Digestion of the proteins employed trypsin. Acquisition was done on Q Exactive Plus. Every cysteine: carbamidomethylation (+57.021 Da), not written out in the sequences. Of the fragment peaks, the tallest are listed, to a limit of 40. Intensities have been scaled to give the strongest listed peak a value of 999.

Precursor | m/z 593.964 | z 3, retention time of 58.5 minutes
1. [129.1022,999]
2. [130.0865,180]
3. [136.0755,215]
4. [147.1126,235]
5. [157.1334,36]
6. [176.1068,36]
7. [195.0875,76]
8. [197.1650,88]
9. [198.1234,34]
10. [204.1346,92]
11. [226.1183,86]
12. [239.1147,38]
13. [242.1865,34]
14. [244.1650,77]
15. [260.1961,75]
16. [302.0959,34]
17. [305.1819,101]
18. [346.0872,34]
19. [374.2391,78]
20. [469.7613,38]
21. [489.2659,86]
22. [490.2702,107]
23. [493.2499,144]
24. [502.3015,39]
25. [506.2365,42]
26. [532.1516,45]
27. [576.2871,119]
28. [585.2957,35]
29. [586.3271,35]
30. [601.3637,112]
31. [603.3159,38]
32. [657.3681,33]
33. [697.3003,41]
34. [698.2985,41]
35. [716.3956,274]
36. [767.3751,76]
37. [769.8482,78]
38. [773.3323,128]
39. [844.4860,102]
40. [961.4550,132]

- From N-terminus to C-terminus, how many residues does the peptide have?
  15 residues.

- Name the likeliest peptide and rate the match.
  KLADDDDYKDVQNLK (99%)

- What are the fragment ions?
  y_1 147.1126, y_2 260.1961, y_3 374.2391, y_4 502.3015, y_5 601.3637, y_6 716.3956, y_7 844.4860, y_13++ 769.8482, b_2 242.1865, b_7 773.3323, y_1-H2O 129.1022, y_1-NH3 130.0865, int(ADD) 302.0959, int(DDD) 346.0872, imm. Y 136.0755

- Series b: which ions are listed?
  b2 and b7.

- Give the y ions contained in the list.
  y1, y2, y3, y4, y5, y6, y7 and y13.